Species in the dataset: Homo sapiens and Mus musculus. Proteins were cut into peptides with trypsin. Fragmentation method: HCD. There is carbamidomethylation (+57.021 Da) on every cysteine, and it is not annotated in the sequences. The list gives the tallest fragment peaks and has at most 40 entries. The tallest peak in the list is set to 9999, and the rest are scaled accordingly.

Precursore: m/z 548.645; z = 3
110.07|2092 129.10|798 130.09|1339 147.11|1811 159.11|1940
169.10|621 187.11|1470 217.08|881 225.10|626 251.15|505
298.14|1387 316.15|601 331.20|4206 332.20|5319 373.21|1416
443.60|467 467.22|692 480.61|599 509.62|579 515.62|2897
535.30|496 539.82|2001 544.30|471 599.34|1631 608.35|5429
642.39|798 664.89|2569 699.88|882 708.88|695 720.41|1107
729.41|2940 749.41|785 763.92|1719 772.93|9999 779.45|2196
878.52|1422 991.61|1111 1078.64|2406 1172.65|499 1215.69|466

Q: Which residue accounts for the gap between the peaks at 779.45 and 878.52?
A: Gap: 99.07 | Match: valine (V) | Residue mass: 99.07

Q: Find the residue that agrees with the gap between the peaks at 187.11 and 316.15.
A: The spacing of 129.04 matches glutamate (E), whose residue mass is 129.04.

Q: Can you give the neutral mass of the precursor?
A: The expression (m/z − 1.00728) × 3 evaluates to 1642.913 Da.

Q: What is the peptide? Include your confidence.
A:
1) VSEIHSLVHRLPEK - very strong

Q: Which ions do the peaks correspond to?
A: 147.11 = y1; 373.21 = y3; 642.39 = y5; 779.45 = y6; 878.52 = y7; 991.61 = y8; 1078.64 = y9; 539.82 = y9++; 1215.69 = y10; 608.35 = y10++; 664.89 = y11++; 443.60 = y11+++; 729.41 = y12++; 772.93 = y13++; 515.62 = y13+++; 187.11 = b2; 316.15 = b3; 749.41 = b13++; 129.10 = y1-H2O; 130.09 = y1-NH3; 599.34 = y10-H2O++; 720.41 = y12-H2O++; 763.92 = y13-H2O++; 169.10 = b2-H2O; 298.14 = b3-H2O; 159.11 = a2; 217.08 = internal-SE; 225.10 = internal-HS; 251.15 = internal-IH; 467.22 = internal-SEIH; 110.07 = imm. H